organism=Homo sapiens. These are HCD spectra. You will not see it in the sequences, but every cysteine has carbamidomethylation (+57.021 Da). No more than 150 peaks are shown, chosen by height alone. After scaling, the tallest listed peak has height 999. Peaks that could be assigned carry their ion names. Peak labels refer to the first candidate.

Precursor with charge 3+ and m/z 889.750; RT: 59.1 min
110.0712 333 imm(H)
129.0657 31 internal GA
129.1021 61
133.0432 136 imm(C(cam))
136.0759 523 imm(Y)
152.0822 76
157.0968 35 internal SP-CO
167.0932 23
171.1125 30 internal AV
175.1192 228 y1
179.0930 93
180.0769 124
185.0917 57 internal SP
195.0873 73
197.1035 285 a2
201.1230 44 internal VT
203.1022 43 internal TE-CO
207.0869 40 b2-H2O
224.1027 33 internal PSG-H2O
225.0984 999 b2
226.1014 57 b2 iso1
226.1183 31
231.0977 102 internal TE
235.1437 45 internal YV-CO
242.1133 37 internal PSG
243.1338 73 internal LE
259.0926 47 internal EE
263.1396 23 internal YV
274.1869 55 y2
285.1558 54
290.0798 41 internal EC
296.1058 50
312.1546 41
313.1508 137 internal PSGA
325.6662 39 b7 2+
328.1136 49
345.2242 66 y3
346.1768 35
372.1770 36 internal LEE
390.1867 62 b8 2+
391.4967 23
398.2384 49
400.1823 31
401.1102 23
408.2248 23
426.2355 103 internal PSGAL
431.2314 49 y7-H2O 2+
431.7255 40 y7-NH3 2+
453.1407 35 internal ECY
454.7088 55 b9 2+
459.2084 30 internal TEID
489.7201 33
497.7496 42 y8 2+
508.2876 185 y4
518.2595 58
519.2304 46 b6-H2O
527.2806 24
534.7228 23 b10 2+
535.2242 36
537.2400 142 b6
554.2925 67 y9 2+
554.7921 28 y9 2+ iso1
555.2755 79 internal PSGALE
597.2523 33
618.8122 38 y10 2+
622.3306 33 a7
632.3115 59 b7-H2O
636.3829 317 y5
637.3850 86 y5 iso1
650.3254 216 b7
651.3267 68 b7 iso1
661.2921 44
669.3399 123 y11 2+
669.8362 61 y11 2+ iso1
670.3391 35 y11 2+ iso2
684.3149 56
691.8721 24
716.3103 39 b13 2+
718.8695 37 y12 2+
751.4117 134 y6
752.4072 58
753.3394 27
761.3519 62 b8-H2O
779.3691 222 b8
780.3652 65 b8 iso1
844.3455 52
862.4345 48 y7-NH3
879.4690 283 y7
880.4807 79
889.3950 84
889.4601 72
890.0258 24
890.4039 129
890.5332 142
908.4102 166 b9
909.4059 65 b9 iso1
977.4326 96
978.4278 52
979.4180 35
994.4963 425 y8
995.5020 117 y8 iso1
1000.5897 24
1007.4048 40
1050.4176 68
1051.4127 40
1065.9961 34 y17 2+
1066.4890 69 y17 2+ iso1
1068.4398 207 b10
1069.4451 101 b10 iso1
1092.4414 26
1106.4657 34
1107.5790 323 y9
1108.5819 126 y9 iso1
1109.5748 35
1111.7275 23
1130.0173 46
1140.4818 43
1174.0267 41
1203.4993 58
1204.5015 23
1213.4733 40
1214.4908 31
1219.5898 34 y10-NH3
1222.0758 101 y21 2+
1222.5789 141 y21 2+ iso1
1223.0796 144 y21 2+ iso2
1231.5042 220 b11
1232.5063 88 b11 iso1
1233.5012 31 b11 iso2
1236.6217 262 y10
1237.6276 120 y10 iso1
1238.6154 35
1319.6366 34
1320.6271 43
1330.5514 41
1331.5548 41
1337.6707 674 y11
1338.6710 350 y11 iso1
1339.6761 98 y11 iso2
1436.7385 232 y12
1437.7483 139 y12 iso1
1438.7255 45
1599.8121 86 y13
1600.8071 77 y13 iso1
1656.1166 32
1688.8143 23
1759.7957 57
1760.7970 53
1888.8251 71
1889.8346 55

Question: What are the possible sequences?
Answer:
1. HSPSGALEECYVTEIDQDKYAVR | almost certain, 99%